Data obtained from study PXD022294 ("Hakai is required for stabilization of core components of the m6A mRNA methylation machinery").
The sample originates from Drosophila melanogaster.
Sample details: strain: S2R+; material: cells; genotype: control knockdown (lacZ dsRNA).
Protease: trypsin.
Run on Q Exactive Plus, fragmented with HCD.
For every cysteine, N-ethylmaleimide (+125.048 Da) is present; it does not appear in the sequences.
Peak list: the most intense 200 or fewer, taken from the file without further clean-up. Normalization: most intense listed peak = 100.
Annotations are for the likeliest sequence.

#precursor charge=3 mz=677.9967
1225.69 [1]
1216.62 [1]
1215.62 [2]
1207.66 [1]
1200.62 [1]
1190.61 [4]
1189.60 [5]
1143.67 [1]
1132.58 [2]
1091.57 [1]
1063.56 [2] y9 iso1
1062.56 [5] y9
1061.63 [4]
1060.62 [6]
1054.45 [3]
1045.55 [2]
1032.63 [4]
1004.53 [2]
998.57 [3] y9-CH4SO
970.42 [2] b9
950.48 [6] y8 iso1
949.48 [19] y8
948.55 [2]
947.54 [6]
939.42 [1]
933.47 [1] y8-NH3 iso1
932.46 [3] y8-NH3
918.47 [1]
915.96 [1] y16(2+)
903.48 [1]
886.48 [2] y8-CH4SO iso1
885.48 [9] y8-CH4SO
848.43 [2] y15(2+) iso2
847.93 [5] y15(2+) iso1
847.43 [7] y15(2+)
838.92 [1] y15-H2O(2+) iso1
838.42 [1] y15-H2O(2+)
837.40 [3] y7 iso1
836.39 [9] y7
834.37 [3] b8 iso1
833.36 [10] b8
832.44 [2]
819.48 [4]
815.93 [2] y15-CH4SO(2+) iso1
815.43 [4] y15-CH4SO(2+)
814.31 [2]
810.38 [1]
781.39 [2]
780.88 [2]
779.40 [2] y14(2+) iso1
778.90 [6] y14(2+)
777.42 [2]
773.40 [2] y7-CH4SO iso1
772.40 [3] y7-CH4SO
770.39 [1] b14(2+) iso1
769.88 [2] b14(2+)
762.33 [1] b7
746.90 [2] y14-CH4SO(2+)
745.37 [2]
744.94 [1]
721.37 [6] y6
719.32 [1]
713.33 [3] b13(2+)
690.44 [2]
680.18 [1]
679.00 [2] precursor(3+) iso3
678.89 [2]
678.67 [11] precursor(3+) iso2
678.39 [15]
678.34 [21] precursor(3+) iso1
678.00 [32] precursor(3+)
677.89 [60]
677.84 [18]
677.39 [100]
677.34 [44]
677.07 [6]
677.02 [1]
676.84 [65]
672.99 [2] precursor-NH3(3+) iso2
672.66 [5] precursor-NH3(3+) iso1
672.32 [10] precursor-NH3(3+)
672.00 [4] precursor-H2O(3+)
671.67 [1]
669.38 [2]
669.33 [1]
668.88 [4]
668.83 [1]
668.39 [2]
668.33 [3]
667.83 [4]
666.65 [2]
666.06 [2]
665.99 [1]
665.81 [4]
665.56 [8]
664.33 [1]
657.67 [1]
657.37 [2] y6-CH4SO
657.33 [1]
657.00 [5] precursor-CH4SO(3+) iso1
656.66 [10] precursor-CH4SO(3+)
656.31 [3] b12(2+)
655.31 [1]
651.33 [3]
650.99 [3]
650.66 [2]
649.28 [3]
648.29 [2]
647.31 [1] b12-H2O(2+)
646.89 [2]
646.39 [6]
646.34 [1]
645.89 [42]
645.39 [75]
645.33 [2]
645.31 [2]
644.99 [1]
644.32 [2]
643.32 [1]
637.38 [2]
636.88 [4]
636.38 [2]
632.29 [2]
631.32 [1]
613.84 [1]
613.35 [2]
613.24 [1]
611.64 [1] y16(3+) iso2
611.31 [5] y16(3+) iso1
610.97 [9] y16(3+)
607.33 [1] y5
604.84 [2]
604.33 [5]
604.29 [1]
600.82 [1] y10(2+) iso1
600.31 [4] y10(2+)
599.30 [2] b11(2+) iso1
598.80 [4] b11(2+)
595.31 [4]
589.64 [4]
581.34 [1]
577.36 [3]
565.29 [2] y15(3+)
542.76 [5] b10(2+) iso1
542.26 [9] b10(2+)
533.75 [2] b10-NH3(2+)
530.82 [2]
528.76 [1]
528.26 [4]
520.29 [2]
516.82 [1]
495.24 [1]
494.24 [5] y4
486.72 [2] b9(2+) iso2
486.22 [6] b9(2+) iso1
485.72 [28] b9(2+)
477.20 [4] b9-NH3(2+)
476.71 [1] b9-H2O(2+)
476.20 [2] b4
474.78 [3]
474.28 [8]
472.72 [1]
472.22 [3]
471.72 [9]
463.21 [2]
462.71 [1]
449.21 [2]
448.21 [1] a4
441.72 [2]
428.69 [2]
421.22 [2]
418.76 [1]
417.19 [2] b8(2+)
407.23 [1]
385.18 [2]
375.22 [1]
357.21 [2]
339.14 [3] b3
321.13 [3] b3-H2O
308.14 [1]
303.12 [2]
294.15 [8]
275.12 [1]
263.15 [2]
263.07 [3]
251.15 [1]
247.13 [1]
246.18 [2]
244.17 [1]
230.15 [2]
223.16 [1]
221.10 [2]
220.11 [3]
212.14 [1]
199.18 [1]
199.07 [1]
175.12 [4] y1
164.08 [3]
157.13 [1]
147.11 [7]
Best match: NSHHSQAAHILDNLAM(+15.99)TR - 99%
Elemental formula: C83H134N30O28S | Theoretical neutral mass: 2030.9705 Da | From protein: Nuclear pore complex protein Nup154 (Nup154, Q9V463) | Location: 1067-1084 | Protein's organism: Drosophila melanogaster | Neutral mass: 2030.968 Da | Stretches of unproven order: N1-S2, S5-A7, A15-T17